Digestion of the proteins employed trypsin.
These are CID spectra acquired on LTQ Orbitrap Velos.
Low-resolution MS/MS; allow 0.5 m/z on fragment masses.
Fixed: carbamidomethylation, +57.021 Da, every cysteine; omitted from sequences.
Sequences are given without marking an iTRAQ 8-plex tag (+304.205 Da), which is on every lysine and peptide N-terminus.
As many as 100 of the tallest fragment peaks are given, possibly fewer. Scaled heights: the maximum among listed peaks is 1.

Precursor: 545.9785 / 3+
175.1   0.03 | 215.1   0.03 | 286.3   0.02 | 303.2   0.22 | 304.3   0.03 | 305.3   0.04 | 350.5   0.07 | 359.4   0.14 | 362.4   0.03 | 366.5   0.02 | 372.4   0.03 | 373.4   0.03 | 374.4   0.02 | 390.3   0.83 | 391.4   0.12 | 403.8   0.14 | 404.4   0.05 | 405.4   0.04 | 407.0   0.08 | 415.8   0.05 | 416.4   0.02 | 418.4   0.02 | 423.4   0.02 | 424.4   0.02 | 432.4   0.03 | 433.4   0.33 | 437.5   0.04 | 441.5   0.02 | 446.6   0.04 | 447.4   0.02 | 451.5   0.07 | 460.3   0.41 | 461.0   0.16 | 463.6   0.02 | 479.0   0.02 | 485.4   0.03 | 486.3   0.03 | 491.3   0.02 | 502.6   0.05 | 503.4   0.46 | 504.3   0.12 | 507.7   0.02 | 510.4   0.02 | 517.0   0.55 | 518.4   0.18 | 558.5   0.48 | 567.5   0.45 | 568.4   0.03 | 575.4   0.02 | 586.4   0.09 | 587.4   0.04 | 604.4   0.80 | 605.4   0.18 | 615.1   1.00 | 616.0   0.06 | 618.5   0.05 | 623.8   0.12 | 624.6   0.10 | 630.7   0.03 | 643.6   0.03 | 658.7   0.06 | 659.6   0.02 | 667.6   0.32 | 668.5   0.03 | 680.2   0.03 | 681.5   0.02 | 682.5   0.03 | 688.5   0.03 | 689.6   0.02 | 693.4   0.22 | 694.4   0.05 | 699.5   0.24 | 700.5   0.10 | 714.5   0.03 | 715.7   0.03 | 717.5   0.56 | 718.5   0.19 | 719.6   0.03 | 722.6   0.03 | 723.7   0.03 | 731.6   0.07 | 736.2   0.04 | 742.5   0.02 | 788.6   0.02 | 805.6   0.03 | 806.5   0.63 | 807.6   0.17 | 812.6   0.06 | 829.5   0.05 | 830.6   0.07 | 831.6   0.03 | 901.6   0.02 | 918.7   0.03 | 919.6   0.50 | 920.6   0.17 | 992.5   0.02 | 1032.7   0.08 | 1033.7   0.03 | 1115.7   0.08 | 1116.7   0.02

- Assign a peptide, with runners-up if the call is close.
  SEGDLILTLSQR (confidence 99%)

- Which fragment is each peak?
  y1 (175.1); y2 (303.2); y6(2+) (359.4); y3 (390.3); y3 iso1 (391.4); b5(2+) (403.8); y7-18(2+) (407.0); b6(2+) (460.3); y4 (503.4); y4 iso1 (504.3); b7(2+) (517.0); y10(2+) (558.5); b8(2+) (567.5); y5-18 (586.4); y5 (604.4); y5 iso1 (605.4); b9-18(2+) (615.1); b9(2+) (623.8); b10(2+) (667.6); b4 (693.4); b4 iso1 (694.4); y6-18 (699.5); y6-18 iso1 (700.5); y6 (717.5); y6 iso1 (718.5); b5 (806.5); b5 iso1 (807.6); y7 (830.6); y7 iso1 (831.6); b6-18 (901.6); b6 (919.6); b6 iso1 (920.6); b7 (1032.7); b7 iso1 (1033.7); y10 (1115.7); y10 iso1 (1116.7)

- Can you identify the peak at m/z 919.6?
  m/z: 919.6 | Ion: b6 | Description: the first 6 residues (SEGDLI), charge 1+